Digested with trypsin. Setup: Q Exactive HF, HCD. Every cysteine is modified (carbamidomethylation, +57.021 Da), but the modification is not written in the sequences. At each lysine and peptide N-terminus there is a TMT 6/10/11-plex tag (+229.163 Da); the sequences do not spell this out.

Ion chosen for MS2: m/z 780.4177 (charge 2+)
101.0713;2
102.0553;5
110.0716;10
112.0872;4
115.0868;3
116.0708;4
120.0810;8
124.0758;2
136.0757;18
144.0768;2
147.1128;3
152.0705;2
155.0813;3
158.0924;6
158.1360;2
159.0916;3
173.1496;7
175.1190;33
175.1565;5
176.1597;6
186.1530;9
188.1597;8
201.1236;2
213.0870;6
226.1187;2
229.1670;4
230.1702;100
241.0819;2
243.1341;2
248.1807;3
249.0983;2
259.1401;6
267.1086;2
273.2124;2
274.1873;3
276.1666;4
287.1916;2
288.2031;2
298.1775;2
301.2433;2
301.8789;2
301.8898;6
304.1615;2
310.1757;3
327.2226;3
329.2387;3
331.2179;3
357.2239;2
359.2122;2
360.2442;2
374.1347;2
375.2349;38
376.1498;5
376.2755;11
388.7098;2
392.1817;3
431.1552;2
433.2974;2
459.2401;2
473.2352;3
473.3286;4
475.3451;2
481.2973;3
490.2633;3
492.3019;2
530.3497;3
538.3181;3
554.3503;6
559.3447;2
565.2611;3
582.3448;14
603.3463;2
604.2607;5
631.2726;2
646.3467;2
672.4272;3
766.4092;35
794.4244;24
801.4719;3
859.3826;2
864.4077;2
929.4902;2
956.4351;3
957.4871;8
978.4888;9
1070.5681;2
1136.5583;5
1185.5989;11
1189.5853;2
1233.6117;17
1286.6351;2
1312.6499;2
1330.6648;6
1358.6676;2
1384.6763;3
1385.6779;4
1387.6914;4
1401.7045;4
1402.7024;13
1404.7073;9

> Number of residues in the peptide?
It has 12 residues.

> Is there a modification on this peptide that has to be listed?
No, none to report.

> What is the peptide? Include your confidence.
PPGTPDYIDVTR (0.99)

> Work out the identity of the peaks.
tag ion 230.1702
y(3) 375.2349
y(6) 766.4092
y(1) 175.1190
b(6) 794.4244
imm(Y) 136.0757
y(11) 1233.6117
b(4) 582.3448
b(9) 1185.5989
y(8) 978.4888
b(7) 957.4871
a(4) 554.3503
y(2)-NH3 259.1401
internal-PD 213.0870
y(1)-NH3 158.0924
internal-PDY 376.1498
y(10) 1136.5583
internal-PDYID 604.2607
y(2) 276.1666
imm(R-NH3) 112.0872
y(4) 490.2633
internal-DYI 392.1817
internal-PG 155.0813
y(4)-NH3 473.2352
b(3) 481.2973
b(1) 327.2226
y(5) 603.3463
a(7) 929.4902
y(7)-NH3 864.4077
internal-VT 201.1236
b(8) 1070.5681
internal-PGTPDY 631.2726
y(3)-H2O 357.2239